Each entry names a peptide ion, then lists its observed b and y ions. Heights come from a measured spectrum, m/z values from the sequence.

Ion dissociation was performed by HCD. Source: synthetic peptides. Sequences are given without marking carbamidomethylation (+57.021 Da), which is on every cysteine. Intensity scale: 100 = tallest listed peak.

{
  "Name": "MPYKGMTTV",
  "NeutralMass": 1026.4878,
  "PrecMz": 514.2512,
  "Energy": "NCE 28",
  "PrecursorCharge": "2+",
  "mzs": [118.086, 219.134, 229.101, 320.182, 392.164, 400.205, 405.188, 448.731, 455.712, 508.244, 520.259, 577.280, 636.339, 708.321, 799.402, 809.368, 896.455, 910.416],
  "intensities": [19, 26, 6, 3, 6, 2, 2, 100, 4, 1, 4, 9, 13, 7, 33, 18, 87, 16],
  "ion": ["y1", "y2", "b2", "y3", "b3", "y7^2", "b7^2", "y8^2", "b8^2", "y5", "b4", "b5", "y6", "b6", "y7", "b7", "y8", "b8"]
}

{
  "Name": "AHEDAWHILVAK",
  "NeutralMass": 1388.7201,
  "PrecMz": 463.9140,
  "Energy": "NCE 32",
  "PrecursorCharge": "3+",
  "mzs": [147.113, 209.103, 218.150, 317.218, 338.146, 340.726, 424.178, 430.302, 433.766, 453.173, 469.285, 480.720, 524.210, 526.798, 537.262, 543.386, 586.796, 591.319, 659.849, 680.445, 710.289, 847.348, 866.525, 960.432],
  "intensities": [56, 86, 56, 25, 11, 28, 100, 36, 5, 17, 8, 49, 21, 6, 30, 38, 8, 11, 2, 22, 22, 14, 2, 2],
  "ion": ["y1", "b2", "y2", "y3", "b3", "y6^2", "b7^2", "y4", "y7^2", "b4", "y8^2", "b8^2", "b5", "y9^2", "b9^2", "y5", "b10^2", "y10^2", "y11^2", "y6", "b6", "b7", "y7", "b8"]
}

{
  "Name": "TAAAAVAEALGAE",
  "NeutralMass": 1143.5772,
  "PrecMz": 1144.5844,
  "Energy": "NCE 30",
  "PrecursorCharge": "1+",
  "mzs": [244.129, 315.166, 386.203, 485.272, 556.309, 685.352, 756.389],
  "intensities": [18, 41, 82, 94, 55, 100, 82],
  "ion": ["b3", "b4", "b5", "b6", "b7", "b8", "b9"]
}

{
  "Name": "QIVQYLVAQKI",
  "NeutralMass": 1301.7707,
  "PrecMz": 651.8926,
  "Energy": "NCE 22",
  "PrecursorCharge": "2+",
  "mzs": [132.102, 242.150, 260.197, 341.218, 388.255, 459.293, 469.277, 481.787, 531.321, 558.361, 586.345, 587.863, 632.340, 671.445, 745.424, 834.508, 844.493, 915.530, 962.567, 1043.588, 1061.635, 1174.719],
  "intensities": [5, 63, 67, 29, 23, 100, 12, 19, 20, 53, 18, 1, 10, 41, 16, 51, 23, 13, 49, 18, 86, 3],
  "ion": ["y1", "b2", "y2", "b3", "y3", "y4", "b4", "y8^2", "y9^2", "y5", "b10^2", "y10^2", "b5", "y6", "b6", "y7", "b7", "b8", "y8", "b9", "y9", "y10"]
}

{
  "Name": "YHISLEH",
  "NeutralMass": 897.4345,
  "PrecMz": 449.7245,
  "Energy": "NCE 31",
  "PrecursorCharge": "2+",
  "mzs": [156.077, 285.119, 301.130, 368.193, 398.203, 414.214, 485.235, 501.246, 598.320, 735.378, 743.372],
  "intensities": [100, 20, 90, 51, 8, 13, 29, 4, 39, 5, 4],
  "ion": ["y1", "y2", "b2", "y6^2", "y3", "b3", "y4", "b4", "y5", "y6", "b6"]
}

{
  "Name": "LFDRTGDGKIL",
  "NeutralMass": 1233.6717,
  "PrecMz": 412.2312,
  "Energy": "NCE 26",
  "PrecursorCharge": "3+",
  "mzs": [132.102, 245.186, 261.160, 373.281, 430.253, 430.302, 487.767, 495.754, 552.296, 561.301, 805.384, 862.405, 990.500],
  "intensities": [8, 29, 8, 1, 4, 5, 68, 71, 11, 100, 1, 1, 2],
  "ion": ["y1", "y2", "b2", "y3", "y8^2", "y4", "y9^2", "b9^2", "b10^2", "y10^2", "b7", "b8", "b9"]
}

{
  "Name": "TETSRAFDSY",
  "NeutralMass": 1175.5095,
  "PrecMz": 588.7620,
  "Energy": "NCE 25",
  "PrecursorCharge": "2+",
  "mzs": [182.081, 231.098, 269.113, 332.145, 384.140, 397.196, 454.709, 473.717, 498.225, 575.278, 646.315, 758.347, 793.384, 845.379, 908.411, 946.427, 995.443, 1075.469],
  "intensities": [46, 46, 29, 4, 3, 1, 4, 1, 5, 5, 6, 4, 18, 16, 42, 100, 31, 6],
  "ion": ["y1", "b2", "y2", "b3", "y3", "b7^2", "b8^2", "y8^2", "b9^2", "b5", "b6", "y6", "b7", "y7", "b8", "y8", "b9", "y9"]
}

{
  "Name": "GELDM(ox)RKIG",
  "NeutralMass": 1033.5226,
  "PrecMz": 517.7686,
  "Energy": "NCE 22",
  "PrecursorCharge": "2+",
  "mzs": [187.071, 189.123, 300.155, 310.681, 368.195, 415.182, 423.711, 424.737, 480.253, 620.355, 735.382, 846.414, 848.466],
  "intensities": [11, 9, 5, 7, 6, 13, 19, 56, 100, 13, 16, 13, 8],
  "ion": ["b2", "y2", "b3", "y5^2", "y6^2", "b4", "b7^2", "y7^2", "b8^2", "y5", "y6", "b7", "y7"]
}

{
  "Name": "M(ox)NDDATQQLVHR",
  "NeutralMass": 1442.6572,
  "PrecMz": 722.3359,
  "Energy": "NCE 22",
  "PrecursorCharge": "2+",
  "mzs": [175.119, 262.086, 312.178, 377.113, 411.246, 492.139, 524.330, 534.283, 563.177, 591.797, 648.818, 652.389, 664.224, 780.448, 881.495, 952.532, 1033.426, 1067.559, 1132.494, 1182.586, 1269.553],
  "intensities": [56, 28, 100, 26, 58, 45, 44, 13, 25, 11, 11, 33, 14, 32, 34, 44, 22, 33, 44, 18, 29],
  "ion": ["y1", "b2", "y2", "b3", "y3", "b4", "y4", "y9^2", "b5", "y10^2", "y11^2", "y5", "b6", "y6", "y7", "y8", "b9", "y9", "b10", "y10", "b11"]
}

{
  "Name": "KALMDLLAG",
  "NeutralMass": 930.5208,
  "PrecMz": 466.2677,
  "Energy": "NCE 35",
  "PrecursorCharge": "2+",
  "mzs": [147.076, 200.139, 260.160, 313.223, 444.264, 559.291, 672.375, 785.459],
  "intensities": [72, 2, 3, 8, 6, 34, 100, 46],
  "ion": ["y2", "b2", "y3", "b3", "b4", "b5", "b6", "b7"]
}

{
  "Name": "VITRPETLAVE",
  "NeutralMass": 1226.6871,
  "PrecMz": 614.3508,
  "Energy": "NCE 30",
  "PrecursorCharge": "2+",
  "mzs": [148.060, 213.160, 247.129, 399.229, 455.771, 470.309, 491.290, 696.404, 797.452, 910.536, 981.573, 1015.542, 1080.641],
  "intensities": [29, 5, 34, 3, 14, 4, 28, 3, 11, 26, 100, 12, 19],
  "ion": ["y1", "b2", "y2", "b7^2", "b8^2", "b4", "b9^2", "b6", "b7", "b8", "b9", "y9", "b10"]
}

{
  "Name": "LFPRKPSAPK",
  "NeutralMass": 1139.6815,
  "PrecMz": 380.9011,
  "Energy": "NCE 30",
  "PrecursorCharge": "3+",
  "mzs": [147.113, 244.166, 250.147, 261.160, 315.203, 402.235, 440.772, 499.287, 514.314, 627.382, 642.409],
  "intensities": [10, 35, 2, 4, 3, 2, 100, 3, 20, 2, 2],
  "ion": ["y1", "y2", "y5^2", "b2", "y3", "y4", "y8^2", "y5", "b4", "y6", "b5"]
}

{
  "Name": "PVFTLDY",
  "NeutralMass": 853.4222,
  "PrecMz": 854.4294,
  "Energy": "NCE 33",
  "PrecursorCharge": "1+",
  "mzs": [182.081, 197.128, 297.108, 344.197, 410.192, 445.245, 511.240, 558.329, 658.308, 673.356],
  "intensities": [6, 100, 16, 79, 6, 54, 5, 9, 5, 22],
  "ion": ["y1", "b2", "y2", "b3", "y3", "b4", "y4", "b5", "y5", "b6"]
}

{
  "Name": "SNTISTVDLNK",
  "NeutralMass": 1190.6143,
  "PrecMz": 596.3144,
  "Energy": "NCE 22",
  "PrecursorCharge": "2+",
  "mzs": [147.113, 202.082, 261.156, 303.130, 374.240, 416.214, 489.267, 495.777, 503.246, 552.798, 689.383, 776.415, 818.389, 889.499, 931.473, 990.547],
  "intensities": [6, 29, 10, 34, 4, 13, 11, 4, 4, 1, 16, 100, 1, 30, 2, 27],
  "ion": ["y1", "b2", "y2", "b3", "y3", "b4", "y4", "y9^2", "b5", "y10^2", "y6", "y7", "b8", "y8", "b9", "y9"]
}